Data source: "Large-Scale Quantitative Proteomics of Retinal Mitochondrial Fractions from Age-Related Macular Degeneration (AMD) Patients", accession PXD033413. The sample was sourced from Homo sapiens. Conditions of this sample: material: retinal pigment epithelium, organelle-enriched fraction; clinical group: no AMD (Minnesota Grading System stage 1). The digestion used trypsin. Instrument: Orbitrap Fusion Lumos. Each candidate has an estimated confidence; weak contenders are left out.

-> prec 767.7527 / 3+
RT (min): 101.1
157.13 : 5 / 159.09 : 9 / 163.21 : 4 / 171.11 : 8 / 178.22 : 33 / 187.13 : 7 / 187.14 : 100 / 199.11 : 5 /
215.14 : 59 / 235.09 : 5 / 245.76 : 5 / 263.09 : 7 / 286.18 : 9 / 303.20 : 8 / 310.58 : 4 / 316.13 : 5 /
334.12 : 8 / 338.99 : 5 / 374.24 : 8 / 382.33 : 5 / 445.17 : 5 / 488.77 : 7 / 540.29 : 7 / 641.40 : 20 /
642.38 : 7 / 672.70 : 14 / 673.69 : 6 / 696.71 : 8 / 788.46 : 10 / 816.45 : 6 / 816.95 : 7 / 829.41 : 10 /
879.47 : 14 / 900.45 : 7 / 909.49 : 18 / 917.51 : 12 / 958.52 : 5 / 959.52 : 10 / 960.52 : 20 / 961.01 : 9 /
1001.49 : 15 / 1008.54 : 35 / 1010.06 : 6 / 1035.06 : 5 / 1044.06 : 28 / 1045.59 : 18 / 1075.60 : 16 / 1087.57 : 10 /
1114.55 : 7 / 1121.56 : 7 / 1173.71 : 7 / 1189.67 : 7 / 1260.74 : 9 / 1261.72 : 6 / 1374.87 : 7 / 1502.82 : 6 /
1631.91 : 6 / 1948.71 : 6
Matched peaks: 303.20 is y3 +GVK, 374.24 is y4 +A, 641.40 is y7 +PGL, 788.46 is y8 +F, 917.51 is y9 +E, 1045.59 is y10 +K, 1173.71 is y11 +K, 1260.74 is y12 +S, 1631.91 is y15 +EEL, 816.45 is y15^2, 909.49 is y16^2 +W, 1008.54 is y18^2 +PT, 672.70 is y18^3, 1044.06 is y19^2 +A, 215.14 is b2 +TL, 286.18 is b3 +A, 879.47 is b15^2, 1035.06 is y19-18^2, 187.14 is a2, 171.11 is internal-GL, 199.11 is internal-PT, 316.13 is internal-WE, 445.17 is internal-WEE, 159.09 is imm. W, 816.95 is y15^2 isotope
Proposed sequence: TLAPTWEELSKKEFPGLAGVK
How sure: 0.99
Alternatives: none found
Modified residues: none | Error: -2.3 ppm | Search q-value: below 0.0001 | Organism: Homo sapiens | Order taken from the database: T1-L2, P4-T5, E7-L9, G16-L17, G19-K21